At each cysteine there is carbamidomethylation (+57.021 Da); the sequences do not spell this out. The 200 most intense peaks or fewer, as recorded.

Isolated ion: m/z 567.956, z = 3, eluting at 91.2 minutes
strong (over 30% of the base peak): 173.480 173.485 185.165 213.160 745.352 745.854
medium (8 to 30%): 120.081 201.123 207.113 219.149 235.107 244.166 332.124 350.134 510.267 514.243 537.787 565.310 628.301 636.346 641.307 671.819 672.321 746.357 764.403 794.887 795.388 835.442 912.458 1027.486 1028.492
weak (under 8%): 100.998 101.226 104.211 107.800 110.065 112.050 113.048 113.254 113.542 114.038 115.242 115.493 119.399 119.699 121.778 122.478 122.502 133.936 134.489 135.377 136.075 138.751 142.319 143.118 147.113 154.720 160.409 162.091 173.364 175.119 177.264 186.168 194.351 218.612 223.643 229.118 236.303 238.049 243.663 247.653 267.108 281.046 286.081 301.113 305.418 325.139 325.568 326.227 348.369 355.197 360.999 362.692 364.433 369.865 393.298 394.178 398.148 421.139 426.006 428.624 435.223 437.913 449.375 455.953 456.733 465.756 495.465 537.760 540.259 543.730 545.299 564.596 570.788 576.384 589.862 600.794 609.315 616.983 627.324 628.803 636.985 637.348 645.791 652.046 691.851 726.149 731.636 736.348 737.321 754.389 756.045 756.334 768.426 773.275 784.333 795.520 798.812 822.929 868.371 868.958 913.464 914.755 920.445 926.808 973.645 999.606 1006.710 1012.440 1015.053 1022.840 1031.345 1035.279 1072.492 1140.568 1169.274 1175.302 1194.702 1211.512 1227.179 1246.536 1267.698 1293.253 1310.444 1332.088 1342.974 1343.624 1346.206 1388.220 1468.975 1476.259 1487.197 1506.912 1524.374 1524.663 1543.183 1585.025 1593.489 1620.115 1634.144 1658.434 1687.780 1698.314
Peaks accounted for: 147.113 (y1 +K); 244.166 (y2 +P); 510.267 (y4 +HE); 641.307 (y5 +M); 754.389 (y6 +I); 912.458 (y8 +GT); 456.733 (y8^2); 1027.486 (y9 +D); 514.243 (y9^2); 1140.568 (y10 +I); 570.788 (y10^2); 628.301 (y11^2 +D); 671.819 (y12^2 +S); 745.352 (y13^2 +F); 794.887 (y14^2 +V); 213.160 (b2 +IV); 355.197 (y3-H2O); 736.348 (y13-H2O^2); 185.165 (a2); 201.123 (DI-CO internal); 207.113 (FS-CO internal); 229.118 (DI internal); 235.107 (FS internal); 267.108 (HE internal); 332.124 (FSD-H2O internal); 350.134 (FSD internal); 398.148 (MHE internal); 120.081 (imm. F); 186.168 (a2 M+1); 628.803 (y11^2 M+1); 672.321 (y12^2 M+1); 745.854 (y13^2 M+1); 746.357 (y13^2 M+2); 795.388 (y14^2 M+1); 913.464 (y8 M+1); 1028.492 (y9 M+1)
Sequence: IVFSDIDGTIMHEPK, probability 99%
Modifications: none; Theoretical neutral mass: 1700.8444 Da; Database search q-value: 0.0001; Protein: Sucrose phosphatase-like domain-containing protein (CHLRE_09g396500v5, A0A2K3DD66); Location: 8-22; Organism: Chlamydomonas reinhardtii; Precursor neutral mass: 1700.846 Da; Order taken from the database: G8-T9, H12-E13
Further peaks fit a co-eluting peptide: QWAQLPAAAQAYVQR [z=3] - 175.119 (y1); 565.310 (y4); 627.324 (b5); 636.346 (y5); 764.403 (y6); 835.442 (y7)

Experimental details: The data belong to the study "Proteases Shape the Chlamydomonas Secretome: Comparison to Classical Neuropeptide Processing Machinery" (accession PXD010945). Organism of origin: Chlamydomonas reinhardtii. Recorded for this sample: material: soluble secretome of mating gametes; extract: SDS-PAGE gel slice, tryptic digest. Peptides were produced with trypsin as the protease. MS/MS on Orbitrap Fusion, fragmentation by HCD.